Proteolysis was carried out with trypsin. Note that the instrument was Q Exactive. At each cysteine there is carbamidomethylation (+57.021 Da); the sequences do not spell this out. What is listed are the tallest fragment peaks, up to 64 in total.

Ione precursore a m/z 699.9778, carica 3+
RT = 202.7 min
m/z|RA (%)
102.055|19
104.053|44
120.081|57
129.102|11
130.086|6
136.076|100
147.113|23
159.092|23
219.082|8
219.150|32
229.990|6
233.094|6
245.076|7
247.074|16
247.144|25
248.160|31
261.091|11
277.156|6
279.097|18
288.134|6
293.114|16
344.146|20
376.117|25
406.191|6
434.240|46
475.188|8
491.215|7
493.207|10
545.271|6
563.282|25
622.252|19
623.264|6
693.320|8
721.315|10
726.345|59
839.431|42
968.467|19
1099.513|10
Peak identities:
136.076,imm Y
726.345,y(5)
120.081,imm F
434.240,y(3)
104.053,imm M
839.431,y(6)
219.150,a(2)
248.160,y(2)
376.117,int. MDE
247.144,b(2)
563.282,y(4)
147.113,y(1)
159.092,imm W
344.146,int. DEV
968.467,y(7)
622.252,b(5)
102.055,imm E
279.097,int. YD
247.074,int. MD
293.114,int. YE
129.102,y(1)-H2O
261.091,int. ME
1099.513,y(8)
721.315,b(6)
493.207,b(4)
475.188,int. VMDE
245.076,int. DE
288.134,int. WT
545.271,y(4)-H2O
233.094,int. ME-CO
277.156,int. LY
130.086,y(1)-NH3
Likeliest peptide: FVMDEVYDMELYEWTK, probability 0.99
PTMs: none
Calculated mass: 2096.9111 Da
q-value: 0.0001
Observed mass: 2096.912 Da